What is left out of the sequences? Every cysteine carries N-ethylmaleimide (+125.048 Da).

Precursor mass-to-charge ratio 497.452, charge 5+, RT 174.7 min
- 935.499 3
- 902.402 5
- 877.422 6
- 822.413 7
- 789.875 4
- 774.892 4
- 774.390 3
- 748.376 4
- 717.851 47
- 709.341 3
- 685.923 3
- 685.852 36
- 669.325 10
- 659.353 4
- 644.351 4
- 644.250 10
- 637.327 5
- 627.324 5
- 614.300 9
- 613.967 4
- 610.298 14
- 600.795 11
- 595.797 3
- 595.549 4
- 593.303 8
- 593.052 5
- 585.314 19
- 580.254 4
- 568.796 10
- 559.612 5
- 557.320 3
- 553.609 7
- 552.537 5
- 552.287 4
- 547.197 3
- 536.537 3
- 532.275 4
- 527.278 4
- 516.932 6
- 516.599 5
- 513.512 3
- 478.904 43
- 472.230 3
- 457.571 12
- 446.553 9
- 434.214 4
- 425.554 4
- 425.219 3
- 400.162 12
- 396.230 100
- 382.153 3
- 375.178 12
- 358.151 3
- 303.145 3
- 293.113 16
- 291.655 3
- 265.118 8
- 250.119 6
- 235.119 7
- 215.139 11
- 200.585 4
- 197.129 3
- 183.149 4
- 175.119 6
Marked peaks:
- y1+ +R, 175.119
- y6++, 396.230
- y8++ +FD, 527.278
- y9++ +M(ox), 600.795
- y10++ +H, 669.325
- y10+++, 446.553
- y11++ +P, 717.851
- y11+++, 478.904
- y12++ +I, 774.390
- y12+++, 516.599
- y13+++ +E, 559.612
- y14+++ +Y, 613.967
- b3+ +NYR, 434.214
- b5+ +PL, 644.351
- y9-CH4SO++, 568.796
- y10-CH4SO++, 637.327
- y11-CH4SO++, 685.852
- y11-NH3++, 709.341
- b5-NH3+, 627.324
- a2+, 250.119
- int PH, 235.119
- int YE-CO, 265.118
- int YE, 293.113
- int PHM(ox), 382.153
- int HM(ox)FD, 547.197
- int PHM(ox)FD, 644.250
- y12+++ isotope, 516.932
- y14+++ isotope, 614.300
- y12++ isotope, 774.892
Top candidate: NYRPLYEIPHM(ox)FDAREFLR (confidence 0.99)
Formula: C114H167N31O30S | Calculated monoisotopic mass: 2482.2216 Da | Explained intensity: 66% | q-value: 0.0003 | Organism: Drosophila melanogaster

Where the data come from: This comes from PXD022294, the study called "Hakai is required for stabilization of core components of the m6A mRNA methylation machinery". The origin of the sample is Drosophila melanogaster. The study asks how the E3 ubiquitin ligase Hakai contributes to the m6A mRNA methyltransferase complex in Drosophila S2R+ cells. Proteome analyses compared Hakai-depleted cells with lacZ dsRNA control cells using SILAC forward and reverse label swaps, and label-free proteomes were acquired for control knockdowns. Conditions of this sample: strain: S2R+; material: cells; genotype: control knockdown (lacZ dsRNA). Digestion of the proteins employed trypsin. Data were collected with HCD fragmentation on Q Exactive Plus.